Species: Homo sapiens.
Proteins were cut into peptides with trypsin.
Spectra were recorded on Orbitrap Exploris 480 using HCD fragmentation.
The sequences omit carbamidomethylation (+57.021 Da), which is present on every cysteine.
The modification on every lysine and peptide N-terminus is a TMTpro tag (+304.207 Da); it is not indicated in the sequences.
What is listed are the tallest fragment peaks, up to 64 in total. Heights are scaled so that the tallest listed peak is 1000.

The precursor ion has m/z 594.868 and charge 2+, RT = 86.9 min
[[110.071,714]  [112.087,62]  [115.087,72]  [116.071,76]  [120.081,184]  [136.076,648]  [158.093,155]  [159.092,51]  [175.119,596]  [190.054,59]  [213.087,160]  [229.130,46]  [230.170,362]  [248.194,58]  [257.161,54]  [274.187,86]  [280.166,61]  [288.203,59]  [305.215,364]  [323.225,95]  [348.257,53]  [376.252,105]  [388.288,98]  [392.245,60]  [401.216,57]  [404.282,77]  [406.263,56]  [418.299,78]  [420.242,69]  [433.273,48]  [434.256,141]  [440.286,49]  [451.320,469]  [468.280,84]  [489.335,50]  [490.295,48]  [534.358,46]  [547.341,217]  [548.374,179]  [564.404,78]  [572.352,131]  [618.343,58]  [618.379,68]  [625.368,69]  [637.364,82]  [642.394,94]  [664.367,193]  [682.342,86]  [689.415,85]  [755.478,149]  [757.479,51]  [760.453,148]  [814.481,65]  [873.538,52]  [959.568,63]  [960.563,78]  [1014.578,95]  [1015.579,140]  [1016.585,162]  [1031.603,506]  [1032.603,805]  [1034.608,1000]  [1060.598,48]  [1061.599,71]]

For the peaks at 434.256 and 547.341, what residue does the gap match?
gap=113.085; residue=leucine or isoleucine (L/I); residue mass=113.084

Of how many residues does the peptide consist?
Residues: 8.

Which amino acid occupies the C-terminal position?
That is arginine (R).

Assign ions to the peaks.
| m/z | ion |
|---|---|
| 112.09 | R-NH3 immonium |
| 158.09 | y1-NH3 |
| 175.12 | y1 |
| 257.16 | y2-NH3 |
| 274.19 | y2 |
| 305.22 | whole tag |
| 406.26 | a1 |
| 434.26 | b1 |
| 547.34 | b2 |
| 625.37 | y6-NH3 |
| 642.39 | y6 |
| 755.48 | y7 |
| 757.48 | b4 |

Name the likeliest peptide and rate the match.
ELPLSAVR
Match confidence: 98%
Alternative assignments: none found

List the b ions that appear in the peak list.
b1, b2 and b4.

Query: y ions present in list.
y1, y2, y6 and y7.

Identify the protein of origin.
Inactive tyrosine-protein kinase transmembrane receptor ROR1 (ROR1, Q01973), residues 467 to 474.

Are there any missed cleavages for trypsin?
Missed sites: 0.